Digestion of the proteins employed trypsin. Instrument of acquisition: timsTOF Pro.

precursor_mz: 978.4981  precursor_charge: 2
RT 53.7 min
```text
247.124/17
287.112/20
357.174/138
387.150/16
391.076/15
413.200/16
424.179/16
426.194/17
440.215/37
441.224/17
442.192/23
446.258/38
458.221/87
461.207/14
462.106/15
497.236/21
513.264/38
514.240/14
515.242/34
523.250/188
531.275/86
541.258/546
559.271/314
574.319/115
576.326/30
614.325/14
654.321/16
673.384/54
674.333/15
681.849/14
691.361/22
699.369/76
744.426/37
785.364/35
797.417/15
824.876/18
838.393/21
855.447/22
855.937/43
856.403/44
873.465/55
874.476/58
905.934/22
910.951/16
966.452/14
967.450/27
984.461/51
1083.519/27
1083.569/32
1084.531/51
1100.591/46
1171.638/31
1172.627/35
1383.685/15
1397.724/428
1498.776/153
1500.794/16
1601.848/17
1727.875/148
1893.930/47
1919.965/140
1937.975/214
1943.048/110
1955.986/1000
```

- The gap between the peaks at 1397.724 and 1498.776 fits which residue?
  It works out to 101.052, which fits threonine (T) (residue mass 101.048).

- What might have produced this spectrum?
  VEQTTPEAQVEAVQEGIK (prob. 0.99)

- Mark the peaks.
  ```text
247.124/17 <n/a>
287.112/20 <n/a>
357.174/138 <b3>
387.150/16 <n/a>
391.076/15 <n/a>
413.200/16 <n/a>
424.179/16 <n/a>
426.194/17 <n/a>
440.215/37 <b4-18>
441.224/17 <n/a>
442.192/23 <n/a>
446.258/38 <y4>
458.221/87 <b4>
461.207/14 <n/a>
462.106/15 <n/a>
497.236/21 <n/a>
513.264/38 <n/a>
514.240/14 <n/a>
515.242/34 <n/a>
523.250/188 <n/a>
531.275/86 <a5>
541.258/546 <b5-18>
559.271/314 <b5>
574.319/115 <y5>
576.326/30 <n/a>
614.325/14 <n/a>
654.321/16 <n/a>
673.384/54 <y6>
674.333/15 <n/a>
681.849/14 <n/a>
691.361/22 <n/a>
699.369/76 <y13^2>
744.426/37 <y7>
785.364/35 <b7>
797.417/15 <n/a>
824.876/18 <n/a>
838.393/21 <b8-18>
855.447/22 <y8-18>
855.937/43 <y16-17^2>
856.403/44 <b8>
873.465/55 <y8>
874.476/58 <y8 M+1>
905.934/22 <n/a>
910.951/16 <n/a>
966.452/14 <b9-18>
967.450/27 <b9-17>
984.461/51 <b9>
1083.519/27 <b10>
1083.569/32 <y10-17>
1084.531/51 <n/a>
1100.591/46 <y10>
1171.638/31 <y11>
1172.627/35 <n/a>
1383.685/15 <n/a>
1397.724/428 <y13>
1498.776/153 <y14>
1500.794/16 <n/a>
1601.848/17 <n/a>
1727.875/148 <y16>
1893.930/47 <n/a>
1919.965/140 <n/a>
1937.975/214 <n/a>
1943.048/110 <n/a>
1955.986/1000 <p>
```